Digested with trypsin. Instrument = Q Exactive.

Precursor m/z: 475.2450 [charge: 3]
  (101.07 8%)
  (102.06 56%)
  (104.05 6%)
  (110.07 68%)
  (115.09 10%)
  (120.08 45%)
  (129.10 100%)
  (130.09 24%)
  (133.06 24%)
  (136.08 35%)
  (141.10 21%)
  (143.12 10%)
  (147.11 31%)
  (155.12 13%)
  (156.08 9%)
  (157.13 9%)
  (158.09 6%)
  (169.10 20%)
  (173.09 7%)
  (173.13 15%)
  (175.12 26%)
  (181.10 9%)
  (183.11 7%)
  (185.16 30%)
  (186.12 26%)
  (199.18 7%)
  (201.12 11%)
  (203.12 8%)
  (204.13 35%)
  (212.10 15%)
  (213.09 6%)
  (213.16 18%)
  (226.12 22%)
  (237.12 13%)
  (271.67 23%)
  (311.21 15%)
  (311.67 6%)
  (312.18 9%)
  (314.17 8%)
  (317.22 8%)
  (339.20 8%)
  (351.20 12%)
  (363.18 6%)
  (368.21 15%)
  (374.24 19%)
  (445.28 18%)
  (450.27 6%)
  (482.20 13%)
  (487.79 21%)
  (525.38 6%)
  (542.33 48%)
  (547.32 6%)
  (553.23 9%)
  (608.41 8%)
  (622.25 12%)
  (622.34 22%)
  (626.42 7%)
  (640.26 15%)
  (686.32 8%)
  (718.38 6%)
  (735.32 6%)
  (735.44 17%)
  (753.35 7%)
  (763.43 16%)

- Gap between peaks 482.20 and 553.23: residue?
  The gap is 71.03, which matches alanine (A), residue mass 71.04.

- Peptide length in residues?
  It has 15 residues.

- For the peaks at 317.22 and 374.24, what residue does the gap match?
  Spacing 57.02 -> glycine (G), residue mass 57.02.

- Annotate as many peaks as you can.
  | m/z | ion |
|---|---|
| 147.11 | y1 +K |
| 204.13 | y2 +G |
| 317.22 | y3 +L |
| 374.24 | y4 +G |
| 445.28 | y5 +A |
| 542.33 | y6 +P |
| 271.67 | y6(2+) |
| 482.20 | b5 |
| 553.23 | b6 +A |
| 640.26 | b7 +S |
| 753.35 | b8 +L |
| 129.10 | y1-H2O |
| 130.09 | y1-NH3 |
| 186.12 | y2-H2O |
| 622.25 | b7-H2O |
| 226.12 | PAG internal |
| 339.20 | PAGL internal |
| 102.06 | imm E |
| 110.07 | imm H |

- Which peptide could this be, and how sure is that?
  GTDHAASLEPAGLGK
Est. probability: 99%